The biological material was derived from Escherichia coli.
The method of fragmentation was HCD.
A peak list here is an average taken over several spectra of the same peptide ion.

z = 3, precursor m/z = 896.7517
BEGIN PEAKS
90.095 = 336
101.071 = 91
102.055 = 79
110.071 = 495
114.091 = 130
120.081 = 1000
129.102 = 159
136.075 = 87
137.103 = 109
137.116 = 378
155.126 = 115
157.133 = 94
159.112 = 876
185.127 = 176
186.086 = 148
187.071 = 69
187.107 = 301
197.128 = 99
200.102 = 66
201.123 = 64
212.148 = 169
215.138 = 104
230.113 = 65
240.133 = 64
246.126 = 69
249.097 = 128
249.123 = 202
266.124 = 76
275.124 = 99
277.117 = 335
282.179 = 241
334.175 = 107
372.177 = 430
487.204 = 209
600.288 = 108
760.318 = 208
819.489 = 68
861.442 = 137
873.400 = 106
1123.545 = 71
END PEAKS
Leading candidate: SVFELT(cam)QQHHH(cam)DHLIC(cam)LDC(cam)GK
Reliability: 10%
Other candidates: SVFELT(cam)QQHHHDH(cam)LIC(cam)LDC(cam)GK, probability 10%; SVFELT(cam)QQHH(cam)HDHLIC(cam)LDC(cam)GK, probability 10%; SVFELT(cam)QQH(cam)HHDHLIC(cam)LDC(cam)GK, probability 10%; none of these, probability 60%
These differ only in where the modification sits.
Fragment annotation for the first candidate:
187.11	b2
334.18	b3
129.10	y1-H2O
159.11	a2
101.07	immonium Q
102.06	immonium E
110.07	immonium H
120.08	immonium F